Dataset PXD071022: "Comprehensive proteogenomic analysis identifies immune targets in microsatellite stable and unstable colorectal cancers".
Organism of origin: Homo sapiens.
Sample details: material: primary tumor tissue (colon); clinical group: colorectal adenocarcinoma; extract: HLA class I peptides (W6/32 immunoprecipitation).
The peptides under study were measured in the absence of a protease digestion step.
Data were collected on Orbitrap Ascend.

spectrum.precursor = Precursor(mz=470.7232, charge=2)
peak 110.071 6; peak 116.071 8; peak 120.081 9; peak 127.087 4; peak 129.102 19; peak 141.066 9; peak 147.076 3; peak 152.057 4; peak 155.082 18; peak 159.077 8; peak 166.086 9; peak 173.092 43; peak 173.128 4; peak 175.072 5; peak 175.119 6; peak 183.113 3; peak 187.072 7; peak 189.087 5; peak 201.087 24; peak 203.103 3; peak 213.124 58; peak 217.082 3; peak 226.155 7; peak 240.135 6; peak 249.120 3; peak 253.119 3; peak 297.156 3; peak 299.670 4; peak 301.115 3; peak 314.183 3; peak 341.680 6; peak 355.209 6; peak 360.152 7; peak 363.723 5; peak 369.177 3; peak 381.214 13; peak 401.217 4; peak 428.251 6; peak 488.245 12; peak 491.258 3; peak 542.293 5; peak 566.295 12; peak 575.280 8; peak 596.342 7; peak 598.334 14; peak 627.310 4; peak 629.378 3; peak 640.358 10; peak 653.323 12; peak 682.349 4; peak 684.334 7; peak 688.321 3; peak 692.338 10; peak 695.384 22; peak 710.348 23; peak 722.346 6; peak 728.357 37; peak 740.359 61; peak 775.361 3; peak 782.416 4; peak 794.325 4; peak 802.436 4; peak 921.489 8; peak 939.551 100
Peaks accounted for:
740.359	y7
173.092	a2
201.087	b2
381.214	y3
566.295	y5
653.323	y6
166.086	y1
120.081	immonium F
360.152	int(SSGQ)
722.346	y7-H2O
401.217	int(SGQK)
775.361	b8
253.119	y2
491.258	y4-H2O
688.321	b7
314.183	int(GQK)
Best candidate: AESSGQKSF (0.99)
PTMs: none; Elemental formula: C39H61N11O16; Backbone bonds with an ion: 6 of 8; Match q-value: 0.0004; Protein's organism: Homo sapiens